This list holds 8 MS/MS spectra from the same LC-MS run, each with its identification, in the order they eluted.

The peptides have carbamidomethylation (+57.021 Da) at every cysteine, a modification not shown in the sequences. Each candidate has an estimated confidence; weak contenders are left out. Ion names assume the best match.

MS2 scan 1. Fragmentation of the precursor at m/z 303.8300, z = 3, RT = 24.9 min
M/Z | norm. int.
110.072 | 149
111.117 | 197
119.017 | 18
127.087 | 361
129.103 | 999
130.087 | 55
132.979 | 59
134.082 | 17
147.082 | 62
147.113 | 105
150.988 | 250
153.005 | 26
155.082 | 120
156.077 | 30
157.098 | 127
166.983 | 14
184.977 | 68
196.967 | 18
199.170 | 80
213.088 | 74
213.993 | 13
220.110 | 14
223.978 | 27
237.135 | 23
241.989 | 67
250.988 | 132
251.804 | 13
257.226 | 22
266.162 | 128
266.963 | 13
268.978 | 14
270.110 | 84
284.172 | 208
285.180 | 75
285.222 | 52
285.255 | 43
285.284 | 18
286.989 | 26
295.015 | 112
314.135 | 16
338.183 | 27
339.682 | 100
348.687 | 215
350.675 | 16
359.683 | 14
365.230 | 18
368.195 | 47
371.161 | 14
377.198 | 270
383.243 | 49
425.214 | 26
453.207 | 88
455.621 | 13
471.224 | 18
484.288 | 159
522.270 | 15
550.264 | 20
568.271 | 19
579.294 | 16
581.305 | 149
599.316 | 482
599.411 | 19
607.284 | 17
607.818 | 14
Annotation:
110.072  imm(H)
127.087  int(GP-CO)
129.103  a2
130.087  y1-NH3
147.113  y1
155.082  int(GP)
157.098  b2
213.088  int(PD)
237.135  int(VH)
251.804  y7 3+
266.162  y2-H2O
270.110  int(GPD)
284.172  y2
314.135  int(PDT)
338.183  int(TVH)
339.682  y6-H2O 2+
348.687  y6 2+
365.230  y3-H2O
368.195  y7-H2O 2+
377.198  y7 2+
383.243  y3
453.207  int(DTVH)
484.288  y4
550.264  int(PDTVH)
581.305  y5-H2O
599.316  y5
Plausible peptides:
1) GVGPDTVHK	very high

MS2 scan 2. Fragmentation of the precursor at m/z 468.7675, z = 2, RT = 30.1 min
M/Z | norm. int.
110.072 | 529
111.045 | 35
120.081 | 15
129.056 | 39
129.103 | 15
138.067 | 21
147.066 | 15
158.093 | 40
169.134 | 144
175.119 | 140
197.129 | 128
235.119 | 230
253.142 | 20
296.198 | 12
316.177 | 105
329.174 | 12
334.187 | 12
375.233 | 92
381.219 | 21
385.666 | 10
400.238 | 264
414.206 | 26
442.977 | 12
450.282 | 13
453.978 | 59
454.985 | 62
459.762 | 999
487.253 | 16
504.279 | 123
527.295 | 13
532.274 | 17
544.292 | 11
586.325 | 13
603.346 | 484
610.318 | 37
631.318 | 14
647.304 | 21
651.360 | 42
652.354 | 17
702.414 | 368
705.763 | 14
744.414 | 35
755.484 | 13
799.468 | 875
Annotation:
110.072  imm(H)
158.093  y1-NH3
169.134  int(PV-CO)
175.119  y1
197.129  int(PV)
235.119  b2
296.198  int(PVV)
316.177  b3-H2O
334.187  b3
375.233  y3
400.238  y7 2+
459.762  precursor-H2O 2+
487.253  y4-NH3
504.279  y4
544.292  b5-H2O
586.325  y5-NH3
603.346  y5
631.318  b6-H2O
702.414  y6
799.468  y7
Plausible peptides:
1) HPVVESLR	very high

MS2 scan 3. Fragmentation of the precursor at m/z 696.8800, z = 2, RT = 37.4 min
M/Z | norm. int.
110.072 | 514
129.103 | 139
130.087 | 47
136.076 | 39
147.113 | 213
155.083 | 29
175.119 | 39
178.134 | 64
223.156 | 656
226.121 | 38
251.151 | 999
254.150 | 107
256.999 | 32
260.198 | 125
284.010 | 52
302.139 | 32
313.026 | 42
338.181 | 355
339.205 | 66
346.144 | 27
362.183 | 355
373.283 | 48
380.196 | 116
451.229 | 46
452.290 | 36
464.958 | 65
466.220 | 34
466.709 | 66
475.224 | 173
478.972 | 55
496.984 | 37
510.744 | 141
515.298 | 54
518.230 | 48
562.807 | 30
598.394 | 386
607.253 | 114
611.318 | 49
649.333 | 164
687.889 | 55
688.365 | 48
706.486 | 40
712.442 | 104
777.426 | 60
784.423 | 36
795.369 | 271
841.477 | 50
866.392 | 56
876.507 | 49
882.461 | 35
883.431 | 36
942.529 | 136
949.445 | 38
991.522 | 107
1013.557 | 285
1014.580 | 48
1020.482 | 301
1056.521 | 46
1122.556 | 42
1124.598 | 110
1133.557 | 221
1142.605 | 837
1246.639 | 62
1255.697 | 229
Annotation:
110.072  imm(H)
129.103  y1-H2O
130.087  y1-NH3
147.113  y1
155.083  int(PG)
223.156  a2
226.121  int(PGA)
251.151  b2
260.198  y2
339.205  int(PGAL)
362.183  b3-H2O
373.283  y3
380.196  b3
451.229  b4
452.290  int(PGALI)
466.220  b9-H2O 2+
466.709  b9-NH3 2+
475.224  b9 2+
510.744  b10 2+
562.807  y11-H2O 2+
598.394  y6
688.365  precursor-NH3 2+
712.442  y7
795.369  b7
841.477  y8
942.529  y9
949.445  b9
1013.557  y10
1020.482  b10
1124.598  y11-H2O
1133.557  b11
1142.605  y11
1246.639  b12
1255.697  y12
Plausible peptides:
1) HLEATENPGALIK	very high

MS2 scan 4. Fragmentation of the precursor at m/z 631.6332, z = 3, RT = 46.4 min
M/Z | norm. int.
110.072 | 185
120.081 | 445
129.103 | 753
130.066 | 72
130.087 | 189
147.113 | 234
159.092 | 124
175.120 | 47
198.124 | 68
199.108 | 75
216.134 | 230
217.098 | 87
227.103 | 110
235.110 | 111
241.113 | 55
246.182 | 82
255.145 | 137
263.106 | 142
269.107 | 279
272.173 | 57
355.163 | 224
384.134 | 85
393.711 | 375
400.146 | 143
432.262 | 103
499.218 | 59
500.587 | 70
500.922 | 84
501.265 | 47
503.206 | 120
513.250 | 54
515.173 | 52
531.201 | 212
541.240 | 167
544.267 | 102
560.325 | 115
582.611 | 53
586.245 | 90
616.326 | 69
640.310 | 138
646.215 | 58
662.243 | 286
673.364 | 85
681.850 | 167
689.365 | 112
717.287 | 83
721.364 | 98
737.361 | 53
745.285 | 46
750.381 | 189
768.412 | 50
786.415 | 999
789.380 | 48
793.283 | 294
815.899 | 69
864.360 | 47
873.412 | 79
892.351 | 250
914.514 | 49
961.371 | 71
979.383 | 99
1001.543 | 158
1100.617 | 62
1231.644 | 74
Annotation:
110.072  imm(H)
120.081  imm(F)
129.103  y1-H2O
130.087  y1-NH3
147.113  y1
159.092  imm(W)
198.124  int(SK-H2O)
199.108  int(PE-CO)
216.134  int(SK)
227.103  int(PE)
235.110  a2
241.113  int(MH-CO)
246.182  y2
263.106  b2
269.107  int(MH)
355.163  int(PEQ)
384.134  int(DMH)
393.711  y6 2+
400.146  int(MHM)
432.262  y3
499.218  int(HMMV)
500.587  y12 3+
500.922  y12 3+ 13C
503.206  a4
515.173  int(DMHM)
531.201  b4
541.240  int(PEQW)
544.267  y13 3+
560.325  y4
582.611  y14 3+
616.326  y10 2+
640.310  int(PEQWV)
662.243  b5
681.850  y11 2+
689.365  y5
750.381  y12 2+
768.412  y6-H2O
786.415  y6
793.283  b6
815.899  y13 2+
864.360  a7
873.412  y14 2+
892.351  b7
914.514  y7
961.371  b8-H2O
979.383  b8
1001.543  y8
1100.617  y9
1231.644  y10
Plausible peptides:
1) FDMHMMVSKPEQWVK	very high

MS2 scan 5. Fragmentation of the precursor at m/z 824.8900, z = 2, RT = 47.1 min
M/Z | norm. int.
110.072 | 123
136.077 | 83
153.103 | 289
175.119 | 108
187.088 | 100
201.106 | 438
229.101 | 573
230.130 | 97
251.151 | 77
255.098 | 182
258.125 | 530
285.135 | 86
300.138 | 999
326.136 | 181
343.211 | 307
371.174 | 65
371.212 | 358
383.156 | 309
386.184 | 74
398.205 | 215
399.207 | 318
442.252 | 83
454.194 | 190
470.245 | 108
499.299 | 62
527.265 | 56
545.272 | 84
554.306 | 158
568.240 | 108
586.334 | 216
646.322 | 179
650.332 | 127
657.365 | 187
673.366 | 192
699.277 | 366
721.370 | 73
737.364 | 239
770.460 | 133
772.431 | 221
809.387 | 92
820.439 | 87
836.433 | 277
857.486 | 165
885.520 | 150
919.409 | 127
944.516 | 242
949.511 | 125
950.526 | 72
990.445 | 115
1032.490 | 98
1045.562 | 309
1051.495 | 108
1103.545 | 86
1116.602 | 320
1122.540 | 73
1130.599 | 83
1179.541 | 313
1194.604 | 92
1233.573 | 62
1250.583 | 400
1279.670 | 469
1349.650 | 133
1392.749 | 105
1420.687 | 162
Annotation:
110.072  imm(H)
136.077  imm(Y)
201.106  a2
229.101  b2
300.138  b3
371.212  a4
386.184  int(TFH)
398.205  y3
399.207  b4
442.252  a5
470.245  b5
527.265  b6
545.272  y4
646.322  y5
809.387  y6
1051.495  y8
1179.541  y10
1233.573  b12-H2O
1250.583  y11
1349.650  y12
1420.687  y13
Plausible peptides:
1) PMAVAGANQYTFHLE	very high

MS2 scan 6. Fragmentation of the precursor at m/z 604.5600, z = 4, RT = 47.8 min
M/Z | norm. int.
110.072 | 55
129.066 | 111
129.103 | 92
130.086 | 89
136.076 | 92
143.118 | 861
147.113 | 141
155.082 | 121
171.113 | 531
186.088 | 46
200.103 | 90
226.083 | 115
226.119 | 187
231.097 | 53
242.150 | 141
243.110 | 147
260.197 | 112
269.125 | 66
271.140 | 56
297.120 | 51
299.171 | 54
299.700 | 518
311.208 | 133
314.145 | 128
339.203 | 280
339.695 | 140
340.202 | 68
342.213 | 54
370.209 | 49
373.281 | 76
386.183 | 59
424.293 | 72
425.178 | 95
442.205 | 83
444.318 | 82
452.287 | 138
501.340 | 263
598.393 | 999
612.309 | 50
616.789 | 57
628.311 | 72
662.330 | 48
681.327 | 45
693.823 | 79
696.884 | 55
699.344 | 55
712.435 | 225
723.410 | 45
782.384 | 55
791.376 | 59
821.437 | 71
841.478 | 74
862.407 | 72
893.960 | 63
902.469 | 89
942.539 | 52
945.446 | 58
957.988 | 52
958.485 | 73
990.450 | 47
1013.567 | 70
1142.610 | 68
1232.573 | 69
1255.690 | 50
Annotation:
110.072  imm(H)
129.066  int(AG)
129.103  y1-H2O
130.086  y1-NH3
136.076  imm(Y)
143.118  a2
147.113  y1
155.082  int(PG)
171.113  b2
186.088  int(AN)
200.103  int(AGA)
226.119  int(PGA)
231.097  int(TE)
242.150  b3
243.110  int(NQ)
260.197  y2
269.125  int(NPG)
299.171  b4
299.700  y6 2+
314.145  int(ANQ)
339.203  int(PGAL)
342.213  a5
370.209  b5
373.281  y3
386.183  int(TFH)
444.318  y4
452.287  int(PGALI)
501.340  y5
598.393  y6
612.309  b7
628.311  b12-H2O 2+
696.884  y13 2+
712.435  y7
841.478  y8
893.960  y16-NH3 2+
902.469  y16 2+
957.988  y17-NH3 2+
958.485  y17-NH3 2+ 13C
1013.567  y10
1142.610  y11
1255.690  y12
Plausible peptides:
1) AVAGANQYTFHLEATENPGALIK	high

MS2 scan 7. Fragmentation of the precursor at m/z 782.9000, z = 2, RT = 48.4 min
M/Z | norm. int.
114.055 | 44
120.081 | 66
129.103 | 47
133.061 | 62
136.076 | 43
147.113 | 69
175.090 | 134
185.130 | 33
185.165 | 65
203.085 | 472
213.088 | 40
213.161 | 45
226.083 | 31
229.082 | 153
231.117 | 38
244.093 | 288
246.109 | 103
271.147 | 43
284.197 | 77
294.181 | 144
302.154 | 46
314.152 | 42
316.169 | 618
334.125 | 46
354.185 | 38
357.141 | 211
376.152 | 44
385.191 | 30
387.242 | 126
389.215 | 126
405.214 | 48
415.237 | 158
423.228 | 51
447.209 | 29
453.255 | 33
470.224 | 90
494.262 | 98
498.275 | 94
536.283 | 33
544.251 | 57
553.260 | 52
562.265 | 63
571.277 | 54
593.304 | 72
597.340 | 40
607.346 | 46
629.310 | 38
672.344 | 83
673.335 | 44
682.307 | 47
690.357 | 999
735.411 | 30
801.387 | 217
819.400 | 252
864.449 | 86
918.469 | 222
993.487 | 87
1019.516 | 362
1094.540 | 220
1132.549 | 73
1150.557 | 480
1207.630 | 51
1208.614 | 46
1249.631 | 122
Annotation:
120.081  imm(F)
129.103  y1-H2O
147.113  y1
175.090  a2
185.130  int(AL)
185.165  int(LV-CO)
203.085  b2
213.161  int(LV)
231.117  int(VM)
284.197  int(ALV)
316.169  b3
387.242  a4
389.215  y4
415.237  b4
536.283  y5
544.251  int(PGFGGQ)
593.304  y6
629.310  b6-H2O
673.335  y7-NH3
690.357  y7
801.387  y8-H2O
819.400  y8
918.469  y9
1019.516  y10
1132.549  y11-H2O
1150.557  y11
1249.631  y12
Plausible peptides:
1) MALVMTVEPGFGGQK	very high

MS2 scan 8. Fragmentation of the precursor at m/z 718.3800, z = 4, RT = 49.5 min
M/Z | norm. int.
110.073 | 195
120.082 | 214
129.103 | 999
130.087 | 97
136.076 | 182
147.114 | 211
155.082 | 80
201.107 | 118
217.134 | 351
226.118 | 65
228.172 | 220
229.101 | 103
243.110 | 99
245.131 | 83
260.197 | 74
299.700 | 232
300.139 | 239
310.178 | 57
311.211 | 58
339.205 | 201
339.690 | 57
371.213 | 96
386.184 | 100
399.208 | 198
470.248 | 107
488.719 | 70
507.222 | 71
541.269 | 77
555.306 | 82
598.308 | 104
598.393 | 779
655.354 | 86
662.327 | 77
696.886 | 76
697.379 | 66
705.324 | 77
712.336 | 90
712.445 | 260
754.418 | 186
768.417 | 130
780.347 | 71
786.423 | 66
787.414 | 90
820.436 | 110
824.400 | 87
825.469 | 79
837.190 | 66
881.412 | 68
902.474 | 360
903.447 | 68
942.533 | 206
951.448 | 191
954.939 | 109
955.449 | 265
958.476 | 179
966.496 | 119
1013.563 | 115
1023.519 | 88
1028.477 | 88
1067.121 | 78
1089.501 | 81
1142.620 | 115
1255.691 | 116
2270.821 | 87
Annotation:
110.073  imm(H)
120.082  imm(F)
129.103  y1-H2O
130.087  y1-NH3
136.076  imm(Y)
147.114  y1
155.082  int(PG)
201.107  int(PM-CO)
226.118  int(PGA)
228.172  b2
229.101  int(PM)
243.110  int(NQ)
260.197  y2
299.700  y6 2+
300.139  int(PMA)
339.205  int(PGAL)
386.184  int(TFH)
399.208  int(PMAV)
470.248  b10 2+
507.222  int(NQYT)
598.393  y6
696.886  y13 2+
712.445  y7
754.418  b8
825.469  b9
902.474  y16 2+
942.533  y9
966.496  y17 2+
1013.563  y10
1023.519  y18 2+
1142.620  y11
1255.691  y12
Plausible peptides:
1) VKPMAVAGANQYTFHLEATENPGALIK	very high

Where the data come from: Sample source (organism): Homo sapiens. The data were collected using HCD fragmentation.